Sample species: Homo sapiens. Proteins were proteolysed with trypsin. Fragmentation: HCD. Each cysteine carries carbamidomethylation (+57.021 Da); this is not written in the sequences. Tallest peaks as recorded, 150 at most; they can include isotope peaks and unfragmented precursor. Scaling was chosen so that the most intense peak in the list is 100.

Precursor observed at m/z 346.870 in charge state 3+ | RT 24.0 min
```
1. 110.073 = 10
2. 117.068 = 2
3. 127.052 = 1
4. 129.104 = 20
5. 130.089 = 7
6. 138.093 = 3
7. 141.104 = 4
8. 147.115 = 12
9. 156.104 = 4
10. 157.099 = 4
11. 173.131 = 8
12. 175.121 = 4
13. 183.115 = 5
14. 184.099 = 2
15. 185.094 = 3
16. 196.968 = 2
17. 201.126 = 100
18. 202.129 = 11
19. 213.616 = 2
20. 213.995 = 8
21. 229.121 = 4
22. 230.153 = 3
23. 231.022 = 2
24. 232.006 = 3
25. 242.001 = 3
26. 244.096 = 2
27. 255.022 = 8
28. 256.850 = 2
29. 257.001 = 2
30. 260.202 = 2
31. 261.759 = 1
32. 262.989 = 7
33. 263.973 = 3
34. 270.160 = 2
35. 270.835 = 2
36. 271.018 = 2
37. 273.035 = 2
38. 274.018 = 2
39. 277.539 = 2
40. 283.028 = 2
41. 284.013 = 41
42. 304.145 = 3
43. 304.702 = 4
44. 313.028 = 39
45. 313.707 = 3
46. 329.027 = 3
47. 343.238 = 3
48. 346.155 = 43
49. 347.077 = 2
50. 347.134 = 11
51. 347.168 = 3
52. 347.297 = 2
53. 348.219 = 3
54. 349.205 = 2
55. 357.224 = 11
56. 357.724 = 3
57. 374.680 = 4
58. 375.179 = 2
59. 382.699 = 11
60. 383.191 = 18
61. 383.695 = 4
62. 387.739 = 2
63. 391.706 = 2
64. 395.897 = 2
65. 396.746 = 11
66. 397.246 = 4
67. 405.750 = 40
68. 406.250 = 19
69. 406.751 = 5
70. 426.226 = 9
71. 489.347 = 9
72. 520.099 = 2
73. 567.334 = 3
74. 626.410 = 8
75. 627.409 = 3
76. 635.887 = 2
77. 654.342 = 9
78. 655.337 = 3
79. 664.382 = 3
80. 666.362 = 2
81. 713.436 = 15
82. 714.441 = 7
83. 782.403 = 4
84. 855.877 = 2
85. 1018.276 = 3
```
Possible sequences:
- DLPSHTKIK 99%
Monoisotopic mass: 1037.5869 Da | Explained intensity: 50% | Source protein: Spliceosome-associated protein CWC15 homolog (CWC15, Q9P013) | Neutral mass: 1037.588 Da
Labelled peaks: y1 147.115, y2 260.202, y4 489.347, y5 626.410, y5++ 313.707, y6 713.436, y6++ 357.224, y7++ 405.750, y7+++ 270.835, b2 229.121, y1-H2O 129.104, y1-NH3 130.089, y5-H2O++ 304.702, y7-H2O++ 396.746, a2 201.126, PS-CO internal 157.099, PS internal 185.094, TK internal 230.153, TKI internal 343.238, PSHTKI internal 664.382, imm. H 110.073, a2 iso1 202.129, y6++ iso1 357.724, y7-H2O++ iso1 397.246, y7++ iso1 406.250, y7++ iso2 406.751, y5 iso1 627.409, y6 iso1 714.441